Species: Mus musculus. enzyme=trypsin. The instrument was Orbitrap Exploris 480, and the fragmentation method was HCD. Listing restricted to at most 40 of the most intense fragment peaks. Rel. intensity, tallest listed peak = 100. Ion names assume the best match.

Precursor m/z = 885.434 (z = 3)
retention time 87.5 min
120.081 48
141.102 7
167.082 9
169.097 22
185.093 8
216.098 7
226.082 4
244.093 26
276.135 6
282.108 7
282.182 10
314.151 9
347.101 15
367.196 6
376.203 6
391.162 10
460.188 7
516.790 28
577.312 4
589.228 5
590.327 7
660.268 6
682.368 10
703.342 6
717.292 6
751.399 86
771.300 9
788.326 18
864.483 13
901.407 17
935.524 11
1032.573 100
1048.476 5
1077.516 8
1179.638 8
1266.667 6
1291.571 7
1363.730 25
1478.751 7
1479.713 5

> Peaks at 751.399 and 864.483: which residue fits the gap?
The step is 113.084; leucine or isoleucine (L/I) has residue mass 113.084 and matches it.

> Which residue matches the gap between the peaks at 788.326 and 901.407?
The step is 113.081; leucine or isoleucine (L/I) has residue mass 113.084 and matches it.

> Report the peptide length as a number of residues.
25 residues in total.

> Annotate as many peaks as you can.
{"y3+ +GYK": 367.196, "y7+": 751.399, "y7++": 376.203, "y8+ +L": 864.483, "y9+ +A": 935.524, "y10+ +P": 1032.573, "y10++": 516.790, "y11+ +F": 1179.638, "y11++": 590.327, "y12+ +S": 1266.667, "y13+ +P": 1363.730, "y13++": 682.368, "y14+ +D": 1478.751, "b2+ +NE": 244.093, "b3+ +C": 347.101, "b4+ +L": 460.188, "b5+ +E": 589.228, "b6+ +A": 660.268, "b7+ +G": 717.292, "b8+ +A": 788.326, "b9+ +L": 901.407, "b10+ +F": 1048.476, "b12+ +QD": 1291.571, "b2-H2O+": 226.082, "b8-NH3+": 771.300, "a2+": 216.098, "int PA-CO": 141.102, "int PS-H2O": 167.082, "int PA": 169.097, "int PS": 185.093, "int FQ": 276.135, "int PAL": 282.182, "int FQD": 391.162, "immonium F": 120.081}

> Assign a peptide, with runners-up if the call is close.
NECLEAGALFQDPSFPALPSSLGYK
Probability: 0.99

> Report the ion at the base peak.
What appears at m/z 1032.573 is y10+, namely the last 10 residues (PALPSSLGYK), charge 1+.

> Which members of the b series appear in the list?
b2, b3, b4, b5, b6, b7, b8, b9, b10 and b12.